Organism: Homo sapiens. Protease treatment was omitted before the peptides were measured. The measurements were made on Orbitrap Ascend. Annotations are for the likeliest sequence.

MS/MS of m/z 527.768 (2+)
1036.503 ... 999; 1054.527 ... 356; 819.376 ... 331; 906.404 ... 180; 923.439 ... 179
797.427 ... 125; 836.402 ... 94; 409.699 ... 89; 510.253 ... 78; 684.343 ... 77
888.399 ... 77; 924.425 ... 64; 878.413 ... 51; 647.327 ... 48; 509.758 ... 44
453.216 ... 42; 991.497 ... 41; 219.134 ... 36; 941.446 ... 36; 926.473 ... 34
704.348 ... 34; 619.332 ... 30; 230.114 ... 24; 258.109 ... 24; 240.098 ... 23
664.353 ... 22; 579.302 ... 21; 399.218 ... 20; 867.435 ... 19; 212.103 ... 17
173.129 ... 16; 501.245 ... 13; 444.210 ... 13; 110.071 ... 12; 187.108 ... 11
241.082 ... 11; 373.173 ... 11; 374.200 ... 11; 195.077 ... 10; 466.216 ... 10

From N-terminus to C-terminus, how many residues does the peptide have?
Number of residues: 9.

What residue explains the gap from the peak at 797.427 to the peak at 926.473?
The observed gap, 129.046, agrees with the residue mass of glutamate (E), 129.043.

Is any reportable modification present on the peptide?
No.

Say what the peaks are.
y2 +SI (219.13); y6 (684.34); y7 +I (797.43); y7++ (399.22); y8 +E (926.47); b2 +QE (258.11); b5 +IRH (664.35); b7 +GD (836.40); b8 +S (923.44); y4-H2O (373.17); b2-H2O (240.10); b2-NH3 (241.08); b5-NH3 (647.33); b6-NH3 (704.35); b7-NH3 (819.38); b7-H2O++ (409.70); b8-NH3 (906.40); b8-H2O++ (453.22); a2 (230.11); prec (1054.53); internal RHGD (466.22); Imm-H (110.07)

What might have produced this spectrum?
QEIRHGDSI - confident